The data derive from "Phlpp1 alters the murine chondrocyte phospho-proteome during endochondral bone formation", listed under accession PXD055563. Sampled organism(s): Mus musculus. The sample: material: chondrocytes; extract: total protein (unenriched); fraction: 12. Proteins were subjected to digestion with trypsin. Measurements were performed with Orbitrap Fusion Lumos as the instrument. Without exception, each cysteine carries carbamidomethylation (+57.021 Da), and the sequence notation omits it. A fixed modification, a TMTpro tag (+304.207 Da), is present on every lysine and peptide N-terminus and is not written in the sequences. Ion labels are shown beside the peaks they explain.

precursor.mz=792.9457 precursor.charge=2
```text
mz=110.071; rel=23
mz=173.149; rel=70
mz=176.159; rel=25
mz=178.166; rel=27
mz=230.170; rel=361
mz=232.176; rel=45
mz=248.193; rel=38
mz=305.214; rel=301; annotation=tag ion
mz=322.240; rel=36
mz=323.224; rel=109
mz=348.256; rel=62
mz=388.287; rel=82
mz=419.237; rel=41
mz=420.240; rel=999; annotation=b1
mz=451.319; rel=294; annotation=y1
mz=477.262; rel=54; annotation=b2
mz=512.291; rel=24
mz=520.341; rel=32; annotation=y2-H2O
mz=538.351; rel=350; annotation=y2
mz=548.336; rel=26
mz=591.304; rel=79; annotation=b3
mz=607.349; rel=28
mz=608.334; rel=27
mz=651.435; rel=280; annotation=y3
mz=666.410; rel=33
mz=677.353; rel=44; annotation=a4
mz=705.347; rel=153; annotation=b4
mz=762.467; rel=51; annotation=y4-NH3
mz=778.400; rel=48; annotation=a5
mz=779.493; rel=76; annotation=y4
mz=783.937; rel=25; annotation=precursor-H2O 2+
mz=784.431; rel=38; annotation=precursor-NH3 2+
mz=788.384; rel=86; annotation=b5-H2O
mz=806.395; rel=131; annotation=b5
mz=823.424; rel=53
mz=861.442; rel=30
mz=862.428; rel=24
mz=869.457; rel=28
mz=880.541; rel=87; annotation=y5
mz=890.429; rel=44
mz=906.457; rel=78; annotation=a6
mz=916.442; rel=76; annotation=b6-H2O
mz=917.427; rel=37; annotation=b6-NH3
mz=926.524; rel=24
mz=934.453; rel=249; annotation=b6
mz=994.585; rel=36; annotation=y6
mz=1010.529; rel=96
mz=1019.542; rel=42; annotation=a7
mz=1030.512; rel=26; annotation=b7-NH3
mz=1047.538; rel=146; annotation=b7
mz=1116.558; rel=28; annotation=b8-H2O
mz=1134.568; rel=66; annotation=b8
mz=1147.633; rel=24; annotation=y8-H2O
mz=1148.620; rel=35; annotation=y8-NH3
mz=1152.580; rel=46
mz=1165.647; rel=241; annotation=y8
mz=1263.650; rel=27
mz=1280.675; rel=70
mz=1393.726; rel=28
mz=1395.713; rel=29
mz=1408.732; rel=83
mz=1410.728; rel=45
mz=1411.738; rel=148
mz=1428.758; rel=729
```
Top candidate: DGNNTQLSK, 99%
Elemental formula: C54[13C]14H115N15[15N]4O23
Calculated monoisotopic mass: 1583.8764 Da
Precursor error: +0.3 ppm
Backbone bonds with an ion: 8 of 8
Observed mass: 1583.877 Da
Order not fixed by the main ion series: none